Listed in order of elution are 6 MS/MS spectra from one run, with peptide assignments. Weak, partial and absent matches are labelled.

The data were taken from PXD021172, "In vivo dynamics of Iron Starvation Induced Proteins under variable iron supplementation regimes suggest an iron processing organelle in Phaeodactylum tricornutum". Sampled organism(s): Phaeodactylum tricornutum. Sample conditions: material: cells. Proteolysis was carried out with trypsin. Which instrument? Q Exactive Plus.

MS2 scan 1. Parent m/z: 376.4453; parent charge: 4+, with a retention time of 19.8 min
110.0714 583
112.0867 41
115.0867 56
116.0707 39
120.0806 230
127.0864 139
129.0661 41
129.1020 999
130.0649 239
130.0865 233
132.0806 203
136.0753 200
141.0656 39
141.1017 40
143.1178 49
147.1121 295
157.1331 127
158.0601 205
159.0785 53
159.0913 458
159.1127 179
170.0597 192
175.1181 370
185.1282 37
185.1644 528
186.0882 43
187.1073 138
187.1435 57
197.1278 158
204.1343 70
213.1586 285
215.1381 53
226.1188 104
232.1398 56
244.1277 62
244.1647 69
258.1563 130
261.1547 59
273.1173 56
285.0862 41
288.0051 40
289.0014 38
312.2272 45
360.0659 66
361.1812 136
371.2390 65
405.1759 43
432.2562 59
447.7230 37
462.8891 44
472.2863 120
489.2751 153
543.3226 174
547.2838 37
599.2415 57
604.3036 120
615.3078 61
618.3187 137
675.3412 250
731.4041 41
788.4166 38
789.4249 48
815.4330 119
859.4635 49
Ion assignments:
* 175.1181 = y1 +R
* 361.1812 = y2 +E(cam)
* 489.2751 = y3 +K
* 604.3036 = y4 +D
* 675.3412 = y5 +A
* 788.4166 = y6 +I
* 859.4635 = y7 +A
* 258.1563 = a2
* 112.0867 = imm. R-NH3
* 159.0913 = imm. W
Top hit: VWDDKAIADKE(cam)R
Confidence: 0.70
Not ruled out: none of these (prob. 0.30)

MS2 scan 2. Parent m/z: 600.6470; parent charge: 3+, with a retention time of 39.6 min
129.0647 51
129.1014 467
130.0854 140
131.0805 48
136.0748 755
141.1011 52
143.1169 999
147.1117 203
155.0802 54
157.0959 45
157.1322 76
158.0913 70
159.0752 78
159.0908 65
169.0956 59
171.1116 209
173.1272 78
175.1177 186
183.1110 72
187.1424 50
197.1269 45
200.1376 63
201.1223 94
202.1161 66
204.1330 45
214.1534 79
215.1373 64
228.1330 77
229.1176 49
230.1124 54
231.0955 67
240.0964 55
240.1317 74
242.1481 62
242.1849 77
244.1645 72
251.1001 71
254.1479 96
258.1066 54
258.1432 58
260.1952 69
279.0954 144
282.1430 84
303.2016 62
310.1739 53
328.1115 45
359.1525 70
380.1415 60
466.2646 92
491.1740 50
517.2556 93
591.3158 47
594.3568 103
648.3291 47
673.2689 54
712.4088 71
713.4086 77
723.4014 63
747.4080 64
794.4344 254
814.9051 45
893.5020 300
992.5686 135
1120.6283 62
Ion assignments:
* 147.1117 = y1 +K
* 303.2016 = y3 +GV
* 466.2646 = y4 +Y
* 594.3568 = y5 +K
* 723.4014 = y6 +E
* 794.4344 = y7 +A
* 893.5020 = y8 +V
* 992.5686 = y9 +V
* 1120.6283 = y10 +Q
* 814.9051 = y14++
* 171.1116 = b2 +AV
* 129.1014 = y1-H2O
* 130.0854 = y1-NH3
* 143.1169 = a2
* 157.0959 = internal GV
* 200.1376 = internal QV-CO
* 228.1330 = internal QV
* 230.1124 = internal EQ-CO
* 231.0955 = internal TE
* 240.0964 = internal EQ-H2O
* 240.1317 = internal EK-H2O
* 251.1001 = internal YD-CO
* 258.1066 = internal EQ
* 258.1432 = internal EK
* 279.0954 = internal YD
* 359.1525 = internal TEQ
* 380.1415 = internal YDT
* 136.0748 = imm. Y
Top hit: AVYDTEQVVAEKYGVK picked at isotope +1
Confidence: 0.99
Cleavages seen: 10 of 15 | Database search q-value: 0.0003

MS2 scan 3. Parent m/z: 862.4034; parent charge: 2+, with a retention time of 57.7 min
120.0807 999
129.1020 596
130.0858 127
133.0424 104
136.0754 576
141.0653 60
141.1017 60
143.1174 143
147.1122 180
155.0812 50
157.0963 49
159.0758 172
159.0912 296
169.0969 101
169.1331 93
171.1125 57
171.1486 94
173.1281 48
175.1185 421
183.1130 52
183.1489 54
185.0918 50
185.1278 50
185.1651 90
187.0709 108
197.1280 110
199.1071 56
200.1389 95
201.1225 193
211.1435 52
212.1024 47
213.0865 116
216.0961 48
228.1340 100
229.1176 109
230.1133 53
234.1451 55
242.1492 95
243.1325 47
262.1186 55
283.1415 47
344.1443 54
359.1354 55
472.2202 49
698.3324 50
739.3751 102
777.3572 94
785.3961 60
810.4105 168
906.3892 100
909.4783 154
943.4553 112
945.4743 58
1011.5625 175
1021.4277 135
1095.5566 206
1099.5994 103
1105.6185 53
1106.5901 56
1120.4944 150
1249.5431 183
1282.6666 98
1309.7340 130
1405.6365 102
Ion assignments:
* 175.1185 = y1 +R
* 777.3572 = y6
* 906.3892 = y7 +E
* 1021.4277 = y8 +D
* 1120.4944 = y9 +V
* 1249.5431 = y10 +E
* 1405.6365 = y12 +GV
* 171.1125 = b2 +LG
* 143.1174 = a2
* 262.1186 = internal GFG
* 344.1443 = internal EVD
* 120.0807 = imm. F
* 133.0424 = imm. C(cam)
Top hit: LGFGVEVDEEEIAC(cam)R picked at isotope +1
Confidence: 0.99
Cleavages seen: 8 of 14 | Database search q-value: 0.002

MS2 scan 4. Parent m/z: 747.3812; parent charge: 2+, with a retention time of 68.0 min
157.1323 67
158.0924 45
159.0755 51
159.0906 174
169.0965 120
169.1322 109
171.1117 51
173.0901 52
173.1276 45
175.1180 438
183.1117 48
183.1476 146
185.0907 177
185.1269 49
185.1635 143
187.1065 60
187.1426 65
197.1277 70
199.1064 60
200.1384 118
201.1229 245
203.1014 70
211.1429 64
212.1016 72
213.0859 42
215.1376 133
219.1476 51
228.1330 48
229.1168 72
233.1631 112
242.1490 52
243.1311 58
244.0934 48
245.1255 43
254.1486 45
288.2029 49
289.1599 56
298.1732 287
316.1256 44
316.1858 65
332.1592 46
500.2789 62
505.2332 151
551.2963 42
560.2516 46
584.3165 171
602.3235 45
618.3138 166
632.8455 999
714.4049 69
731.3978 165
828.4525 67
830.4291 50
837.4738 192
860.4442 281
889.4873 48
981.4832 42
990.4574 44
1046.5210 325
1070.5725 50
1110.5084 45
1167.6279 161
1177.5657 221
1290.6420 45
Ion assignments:
* 175.1180 = y1 +R
* 289.1599 = y2 +N
* 505.2332 = y4 +SE
* 618.3138 = y5 +I
* 731.3978 = y6 +L
* 860.4442 = y7 +E
* 1046.5210 = y8 +W
* 1177.5657 = y9 +M
* 1290.6420 = y10 +L
* 203.1014 = b2 +TT
* 316.1858 = b3 +L
* 158.0924 = y1-NH3
* 185.0907 = b2-H2O
* 298.1732 = b3-H2O
* 560.2516 = internal LMWE
* 159.0906 = imm. W
Top hit: TTLMWELISENR picked at isotope +1
Confidence: 0.99
Cleavages seen: 9 of 11 | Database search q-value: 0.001

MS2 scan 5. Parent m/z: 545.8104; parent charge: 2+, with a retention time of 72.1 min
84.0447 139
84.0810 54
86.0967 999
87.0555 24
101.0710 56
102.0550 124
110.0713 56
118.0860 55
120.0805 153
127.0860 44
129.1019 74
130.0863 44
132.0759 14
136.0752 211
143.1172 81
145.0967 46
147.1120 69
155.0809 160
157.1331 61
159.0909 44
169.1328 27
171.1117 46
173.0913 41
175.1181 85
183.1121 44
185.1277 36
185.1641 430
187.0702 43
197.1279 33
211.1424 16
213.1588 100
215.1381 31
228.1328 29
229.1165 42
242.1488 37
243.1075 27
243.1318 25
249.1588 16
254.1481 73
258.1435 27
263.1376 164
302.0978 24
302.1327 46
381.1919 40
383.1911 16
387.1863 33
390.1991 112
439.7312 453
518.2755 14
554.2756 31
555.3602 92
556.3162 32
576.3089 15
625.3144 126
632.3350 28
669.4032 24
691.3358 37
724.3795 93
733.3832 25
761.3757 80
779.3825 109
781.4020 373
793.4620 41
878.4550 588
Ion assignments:
* 118.0860 = y1 +V
* 554.2756 = y5
* 625.3144 = y6 +A
* 724.3795 = y7 +V
* 781.4020 = y8 +G
* 878.4550 = y9 +P
* 213.1588 = b2 +VL
* 185.1641 = a2
* 127.0860 = internal PG-CO
* 143.1172 = internal VA-CO
* 155.0809 = internal PG
* 157.1331 = internal AL-CO
* 171.1117 = internal VA
* 185.1277 = internal AL
* 197.1279 = internal LT-H2O
* 211.1424 = internal LP
* 215.1381 = internal LT
* 228.1328 = internal GVA
* 242.1488 = internal VAA
* 254.1481 = internal PGV
* 86.0967 = imm. L/I
Top hit: VLPGVAALTEV with a sodium ion in place of a proton (+21.982 Da); the site is not settled
Confidence: 0.90

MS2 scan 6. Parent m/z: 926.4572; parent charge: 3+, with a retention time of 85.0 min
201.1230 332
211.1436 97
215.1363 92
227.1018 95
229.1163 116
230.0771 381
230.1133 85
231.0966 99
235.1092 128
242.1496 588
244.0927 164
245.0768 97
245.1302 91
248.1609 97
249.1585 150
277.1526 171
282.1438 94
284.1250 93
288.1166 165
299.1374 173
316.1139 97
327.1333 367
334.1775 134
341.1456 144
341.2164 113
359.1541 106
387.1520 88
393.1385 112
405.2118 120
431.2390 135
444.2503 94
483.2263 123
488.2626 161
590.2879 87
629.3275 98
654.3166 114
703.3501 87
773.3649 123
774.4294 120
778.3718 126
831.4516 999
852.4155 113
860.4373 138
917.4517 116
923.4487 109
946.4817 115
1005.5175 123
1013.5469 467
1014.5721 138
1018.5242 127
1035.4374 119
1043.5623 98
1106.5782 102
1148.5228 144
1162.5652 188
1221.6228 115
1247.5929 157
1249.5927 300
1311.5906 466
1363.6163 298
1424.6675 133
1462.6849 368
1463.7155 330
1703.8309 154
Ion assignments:
* 488.2626 = y3 +H(cam)FK
* 831.4516 = y6 +PFV
* 946.4817 = y7 +D
* 1162.5652 = y9 +SE
* 1249.5927 = y10 +S
* 1363.6163 = y11 +N
* 1462.6849 = y12 +V
* 1703.8309 = y15 +GAI
* 852.4155 = y15++
* 359.1541 = b4
* 277.1526 = y2-NH3
* 284.1250 = b3-H2O
* 341.1456 = b4-H2O
* 242.1496 = internal LGA
* 288.1166 = internal TEG
* 334.1775 = internal GLY
* 341.2164 = internal GAIV
* 405.2118 = internal YLGA
Top hit: ATEGLYYYLGAIVNSSEDPFVH(cam)FK
Confidence: 0.30
Not ruled out: none of these (prob. 0.70)